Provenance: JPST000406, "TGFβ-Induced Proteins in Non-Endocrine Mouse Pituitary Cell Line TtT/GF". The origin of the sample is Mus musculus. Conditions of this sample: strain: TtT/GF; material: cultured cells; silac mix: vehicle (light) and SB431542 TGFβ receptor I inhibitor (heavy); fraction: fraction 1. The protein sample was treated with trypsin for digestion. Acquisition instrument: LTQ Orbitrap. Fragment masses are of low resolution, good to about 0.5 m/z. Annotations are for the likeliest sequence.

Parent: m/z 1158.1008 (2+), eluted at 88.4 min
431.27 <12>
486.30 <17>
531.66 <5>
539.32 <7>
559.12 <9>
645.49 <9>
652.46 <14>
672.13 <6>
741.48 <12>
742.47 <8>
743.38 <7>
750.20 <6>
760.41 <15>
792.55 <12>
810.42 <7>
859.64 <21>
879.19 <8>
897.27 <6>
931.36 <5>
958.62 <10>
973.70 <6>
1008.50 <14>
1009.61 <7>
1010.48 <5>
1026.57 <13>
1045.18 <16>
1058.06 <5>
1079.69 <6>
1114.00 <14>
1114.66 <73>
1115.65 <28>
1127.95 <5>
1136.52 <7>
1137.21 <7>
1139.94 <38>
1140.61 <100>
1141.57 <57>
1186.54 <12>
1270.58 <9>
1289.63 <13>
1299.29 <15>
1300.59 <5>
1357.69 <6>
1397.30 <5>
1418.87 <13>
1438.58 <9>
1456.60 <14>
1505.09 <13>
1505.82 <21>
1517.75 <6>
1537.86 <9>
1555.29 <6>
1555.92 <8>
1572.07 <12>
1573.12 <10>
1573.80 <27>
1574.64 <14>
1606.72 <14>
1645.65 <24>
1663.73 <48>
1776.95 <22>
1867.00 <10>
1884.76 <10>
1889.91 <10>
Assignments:
| m/z | ion |
|---|---|
| 431.27 | y3+ |
| 539.32 | b5+ |
| 645.49 | y5+ or y11++ |
| 652.46 | b6+ |
| 760.41 | y6+ |
| 792.55 | b8-H2O+ |
| 810.42 | b8+ |
| 859.64 | y7+ |
| 958.62 | y8+ |
| 1008.50 | b10-H2O+ |
| 1026.57 | b10+ |
| 1045.18 | y19++ |
| 1270.58 | b12+ |
| 1289.63 | y11+ |
| 1357.69 | b13+ |
| 1418.87 | y12+ |
| 1456.60 | b14+ |
| 1505.82 | y13+ |
| 1537.86 | b15-H2O+ |
| 1555.92 | b15+ |
| 1606.72 | y14+ |
| 1663.73 | y15+ |
| 1776.95 | y16+ |
| 1867.00 | b18-H2O+ |
| 1884.76 | b18+ |
| 1889.91 | y17+ |
Proposed peptide: LLAQLLGTSEEDSVVDTIYDK[+6.0201] - confident
Molecular formula: C95[13C]6H165N23O38
Theoretical neutral mass: 2314.1887 Da
Mass error: -0.7 ppm
Intensity explained: 37%
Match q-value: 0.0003
From protein: MYG1 exonuclease (Myg1, Q9JK81)
Residues: 142-162
Order not shown by the fragments: A3-Q4, E11-D12, D16-I18, Y19-K21